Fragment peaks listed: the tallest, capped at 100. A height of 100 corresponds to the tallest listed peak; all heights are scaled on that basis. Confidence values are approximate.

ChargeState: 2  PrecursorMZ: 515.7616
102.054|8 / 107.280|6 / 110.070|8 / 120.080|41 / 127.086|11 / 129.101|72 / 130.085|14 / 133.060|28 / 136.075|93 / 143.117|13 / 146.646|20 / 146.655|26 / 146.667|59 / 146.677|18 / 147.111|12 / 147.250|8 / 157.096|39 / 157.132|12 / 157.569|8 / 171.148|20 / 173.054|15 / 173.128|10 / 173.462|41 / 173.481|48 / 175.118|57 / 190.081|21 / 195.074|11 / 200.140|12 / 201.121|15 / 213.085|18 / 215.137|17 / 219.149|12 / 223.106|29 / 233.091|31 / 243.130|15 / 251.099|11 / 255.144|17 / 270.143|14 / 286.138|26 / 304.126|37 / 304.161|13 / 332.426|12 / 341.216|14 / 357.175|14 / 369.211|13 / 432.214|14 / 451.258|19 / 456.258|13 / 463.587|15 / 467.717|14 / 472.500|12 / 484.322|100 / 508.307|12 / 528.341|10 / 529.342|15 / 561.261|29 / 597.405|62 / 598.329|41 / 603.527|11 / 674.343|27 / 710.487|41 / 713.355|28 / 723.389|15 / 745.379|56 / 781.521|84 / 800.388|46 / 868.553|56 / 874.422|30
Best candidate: (+43.01)-LEALEQER
Match confidence: good, 90%
PTMs: carbamylation on the N-terminus
Chemical formula: C42H71N13O17
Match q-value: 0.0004
Neutral mass: 1029.509 Da
Residues whose order the peaks leave open: none
Peak labels:
129.101: a1
175.118: y1
745.379: y6
157.096: b1
874.422: y7
561.261: y4
674.343: y5
286.138: b2
432.214: y3
357.175: b3
304.161: y2
102.054: imm. E

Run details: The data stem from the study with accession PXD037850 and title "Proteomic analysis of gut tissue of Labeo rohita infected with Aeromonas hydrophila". The sample comes from Labeo rohita. Recorded for this sample: material: intestine tissue; treatment: vehicle (PBS injection); time: 48 hours post infection. The protein sample was treated with trypsin for digestion. Instrument used: Orbitrap Fusion. Fragmentation used: HCD.